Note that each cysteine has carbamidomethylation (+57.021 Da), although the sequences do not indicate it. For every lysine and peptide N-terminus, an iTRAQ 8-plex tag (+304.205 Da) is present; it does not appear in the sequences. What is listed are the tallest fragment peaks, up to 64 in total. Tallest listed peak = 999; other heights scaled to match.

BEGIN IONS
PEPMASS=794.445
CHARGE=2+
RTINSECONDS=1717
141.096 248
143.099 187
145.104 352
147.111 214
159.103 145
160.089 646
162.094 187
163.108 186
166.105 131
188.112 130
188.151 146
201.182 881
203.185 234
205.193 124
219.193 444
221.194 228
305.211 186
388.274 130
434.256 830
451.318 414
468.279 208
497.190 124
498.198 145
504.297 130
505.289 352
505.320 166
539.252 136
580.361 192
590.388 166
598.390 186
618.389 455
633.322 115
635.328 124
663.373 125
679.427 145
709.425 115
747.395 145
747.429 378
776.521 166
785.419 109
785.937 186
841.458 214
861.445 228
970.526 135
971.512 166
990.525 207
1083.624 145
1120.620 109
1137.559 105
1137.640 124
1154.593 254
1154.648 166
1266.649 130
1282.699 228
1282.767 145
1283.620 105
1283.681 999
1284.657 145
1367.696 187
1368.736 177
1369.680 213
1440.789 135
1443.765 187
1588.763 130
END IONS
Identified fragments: 451.318: y1+, 598.390: y2+, 841.458: y4+, 970.526: y5+, 1154.648: y7+, 434.256: b1+, 505.289: b2+, 747.429: b4+, 861.445: b5+, 1137.559: b7+, 709.425: y3-H2O+, 590.388: a3+, 785.937: precursor-NH3++, 305.211: intact tag
Hits:
1. EALENEFK (99%)
PTMs: only the fixed ones
Calculated mass: 1586.8765 Da
Share of listed intensity explained: 25%
Bonds covered: 7 of 7
From protein: Glutathione S-transferase omega-1 (Gsto1, O09131)

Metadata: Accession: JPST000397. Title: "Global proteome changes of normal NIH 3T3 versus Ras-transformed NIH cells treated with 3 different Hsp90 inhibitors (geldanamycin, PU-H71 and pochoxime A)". The sample was taken from Mus musculus. Digestion was done with trypsin. The instrument in this experiment was TripleTOF 5600.